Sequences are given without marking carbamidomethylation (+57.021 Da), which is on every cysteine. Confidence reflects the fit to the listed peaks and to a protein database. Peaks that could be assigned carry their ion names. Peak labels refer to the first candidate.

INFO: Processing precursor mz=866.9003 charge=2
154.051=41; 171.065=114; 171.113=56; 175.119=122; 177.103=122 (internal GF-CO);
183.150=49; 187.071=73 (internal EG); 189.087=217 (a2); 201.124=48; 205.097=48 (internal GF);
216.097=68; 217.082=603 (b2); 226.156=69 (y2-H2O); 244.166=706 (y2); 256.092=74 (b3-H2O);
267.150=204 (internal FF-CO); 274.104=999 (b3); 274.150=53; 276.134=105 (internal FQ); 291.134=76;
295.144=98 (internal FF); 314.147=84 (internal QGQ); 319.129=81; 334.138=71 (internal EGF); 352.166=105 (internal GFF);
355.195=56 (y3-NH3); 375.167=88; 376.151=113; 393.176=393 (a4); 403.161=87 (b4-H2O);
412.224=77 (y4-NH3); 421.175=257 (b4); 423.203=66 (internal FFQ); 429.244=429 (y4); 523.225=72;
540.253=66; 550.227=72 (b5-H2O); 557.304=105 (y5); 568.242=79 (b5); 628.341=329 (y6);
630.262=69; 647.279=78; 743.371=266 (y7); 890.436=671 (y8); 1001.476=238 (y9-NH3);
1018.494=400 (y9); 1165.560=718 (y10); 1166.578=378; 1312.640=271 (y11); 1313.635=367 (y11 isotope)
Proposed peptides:
1) SEGFFFQFDAQGQPK: high
Chemical formula: C81H109N19O24
Calculated monoisotopic mass: 1731.7893 Da
Measured neutral mass: 1731.786 Da
Stretches of unproven order: S1-E2, G12-Q13, P14-K15

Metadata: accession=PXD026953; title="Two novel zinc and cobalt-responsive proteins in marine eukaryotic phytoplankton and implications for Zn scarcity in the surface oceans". Recorded for this sample: organism: Thalassiosira pseudonana; strain: CCMP1335; material: whole cells; treatment: cobalt added (no zinc); time: log phase; medium: EDTA-buffered trace metal seawater medium. Protein digestion was performed with trypsin. The mass spectrometer was Q Exactive.